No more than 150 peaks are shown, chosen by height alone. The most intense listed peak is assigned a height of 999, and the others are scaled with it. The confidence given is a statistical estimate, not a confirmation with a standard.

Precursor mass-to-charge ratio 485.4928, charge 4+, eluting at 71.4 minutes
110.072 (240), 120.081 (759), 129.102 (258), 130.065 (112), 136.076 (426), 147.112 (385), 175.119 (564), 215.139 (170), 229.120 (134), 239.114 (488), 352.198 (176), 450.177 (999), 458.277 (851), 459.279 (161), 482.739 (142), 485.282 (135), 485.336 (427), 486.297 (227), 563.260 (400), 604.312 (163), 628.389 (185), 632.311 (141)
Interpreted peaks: 110.072 = immonium H; 120.081 = immonium F; 175.119 = y1; 239.114 = b2; 352.198 = b3; 450.177 = y3; 482.739 = b8^2+; 563.260 = y4; 632.311 = b11^2+
Sequences that fit:
1. THLAEFHQIEGLIC(cam)DR 90%
PTMs: carbamidomethylation on C14
Calculated mass: 1937.9418 Da
Mass error: +0.2 ppm
Share of listed intensity explained: 52%
Observed mass: 1937.942 Da

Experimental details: The sample analysed here came from Solanum lycopersicum. Conditions of this sample: strain: Micro-Tom; material: stamens from 10 mm floral buds. Proteins were proteolysed with trypsin. Tandem mass spectra were obtained on Q Exactive.